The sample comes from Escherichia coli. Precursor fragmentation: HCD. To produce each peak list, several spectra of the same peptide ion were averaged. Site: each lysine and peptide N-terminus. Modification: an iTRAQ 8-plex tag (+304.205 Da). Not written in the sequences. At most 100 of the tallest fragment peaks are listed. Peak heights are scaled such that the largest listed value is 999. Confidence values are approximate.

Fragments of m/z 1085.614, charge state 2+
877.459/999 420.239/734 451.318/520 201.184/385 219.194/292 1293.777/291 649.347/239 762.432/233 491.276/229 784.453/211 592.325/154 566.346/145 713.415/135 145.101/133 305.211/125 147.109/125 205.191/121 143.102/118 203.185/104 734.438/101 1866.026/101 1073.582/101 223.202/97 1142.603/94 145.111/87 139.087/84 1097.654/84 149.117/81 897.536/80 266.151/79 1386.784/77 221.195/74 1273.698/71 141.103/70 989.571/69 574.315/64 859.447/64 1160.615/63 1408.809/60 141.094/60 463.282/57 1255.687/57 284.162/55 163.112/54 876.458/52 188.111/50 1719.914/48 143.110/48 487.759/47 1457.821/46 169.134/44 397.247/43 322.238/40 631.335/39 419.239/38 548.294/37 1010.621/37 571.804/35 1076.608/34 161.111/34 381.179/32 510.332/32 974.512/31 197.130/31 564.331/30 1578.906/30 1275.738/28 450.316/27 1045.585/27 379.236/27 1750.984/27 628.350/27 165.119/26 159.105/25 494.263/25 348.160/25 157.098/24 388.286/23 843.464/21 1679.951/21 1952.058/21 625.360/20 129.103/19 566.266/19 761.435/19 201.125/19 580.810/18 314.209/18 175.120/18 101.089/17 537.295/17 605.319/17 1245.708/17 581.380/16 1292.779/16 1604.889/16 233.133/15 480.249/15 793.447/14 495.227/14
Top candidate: DATGIDPVSLIAFDK (0.99)
Modifications: only the fixed ones
Molecular formula: C84[13C]14H160N22[15N]2O30
Calculated mass: 2169.2143 Da
Order not shown by the fragments: none
Fragment ions:
ion	m/z
internal PV-CO	169.134
internal PV	197.130
internal SL	201.125
internal PVS-H2O	266.151
internal PVS	284.162
tag ion	305.211
internal SLI	314.209
internal PVSL	397.247
b1	420.239
y1	451.318
a2	463.282
b2	491.276
internal PVSLI	510.332
a3	564.331
y2	566.346
b3-H2O	574.315
b3	592.325
b4-H2O	631.335
b4	649.347
y3	713.415
a5	734.438
b5	762.432
y4	784.453
b6-H2O	859.447
b6	877.459
y5	897.536
b7	974.512
y6	1010.621
a8	1045.585
b8	1073.582
p-H2O++	1076.608
y7	1097.654
b9-H2O	1142.603
b9	1160.615
a10	1245.708
b10-H2O	1255.687
b10	1273.698
y9	1293.777
b11	1386.784
y10	1408.809
b12	1457.821
y12	1578.906
b13	1604.889
y13	1679.951
b14	1719.914
y14	1750.984